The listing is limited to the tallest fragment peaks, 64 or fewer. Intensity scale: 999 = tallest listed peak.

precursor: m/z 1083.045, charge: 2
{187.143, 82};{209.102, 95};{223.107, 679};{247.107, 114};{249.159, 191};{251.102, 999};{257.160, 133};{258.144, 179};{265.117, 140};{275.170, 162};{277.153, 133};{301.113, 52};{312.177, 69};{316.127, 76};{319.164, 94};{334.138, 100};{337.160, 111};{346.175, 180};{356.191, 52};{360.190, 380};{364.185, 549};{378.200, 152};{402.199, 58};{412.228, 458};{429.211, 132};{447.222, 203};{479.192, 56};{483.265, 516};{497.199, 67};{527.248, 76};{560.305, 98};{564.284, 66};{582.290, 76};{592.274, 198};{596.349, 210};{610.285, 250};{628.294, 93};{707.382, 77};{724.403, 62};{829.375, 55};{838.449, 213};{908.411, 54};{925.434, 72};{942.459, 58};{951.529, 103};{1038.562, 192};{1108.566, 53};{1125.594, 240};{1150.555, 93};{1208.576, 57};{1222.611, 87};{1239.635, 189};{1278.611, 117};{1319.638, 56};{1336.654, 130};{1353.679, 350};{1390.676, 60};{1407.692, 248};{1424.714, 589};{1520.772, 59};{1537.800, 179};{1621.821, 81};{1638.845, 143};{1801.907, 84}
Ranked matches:
1) SYIYTIANNSSLNQIAHQK, probability 99%
Bond coverage: 16 of 18 | Source protein: ECF subfamily RNA polymerase sigma-24 subunit (Fjoh_0160, A5FNM7) | Position in protein: 65-83 | Species: Flavobacterium johnsoniae | Measured neutral mass: 2164.075 Da | Order not shown by the fragments: S1-Y2, Q18-K19
Fragment annotation: 209.102 internal AH | 223.107 a2 | 247.107 internal YT-H2O | 249.159 internal YI-CO | 251.102 b2 | 257.160 y2-H2O | 258.144 y2-NH3 | 265.117 internal YT | 275.170 y2 | 277.153 internal YI | 337.160 internal AHQ | 346.175 b3-H2O | 356.191 internal LNQ | 360.190 internal IYT-H2O | 364.185 b3 | 378.200 internal IYT | 402.199 internal NSSL | 412.228 y3 | 483.265 y4 | 527.248 b4 | 596.349 y5 | 610.285 b5-H2O | 628.294 b5 | 707.382 y6-NH3 | 724.403 y6 | 838.449 y7 | 951.529 y8 | 1038.562 y9 | 1108.566 y10-NH3 | 1125.594 y10 | 1222.611 y11-NH3 | 1239.635 y11 | 1336.654 y12-NH3 | 1353.679 y12 | 1407.692 y13-NH3 | 1424.714 y13 | 1520.772 y14-NH3 | 1537.800 y14 | 1621.821 y15-NH3 | 1638.845 y15 | 1801.907 y16

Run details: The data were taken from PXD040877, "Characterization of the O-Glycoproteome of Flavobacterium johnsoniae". The sample analysed here came from Flavobacterium johnsoniae UW101. Experimental condition: strain: UW101; material: soluble fraction; extract: SDS-PAGE gel bands, trypsin digest. Peptides were produced with trypsin as the protease. Source instrument: Orbitrap Fusion Lumos.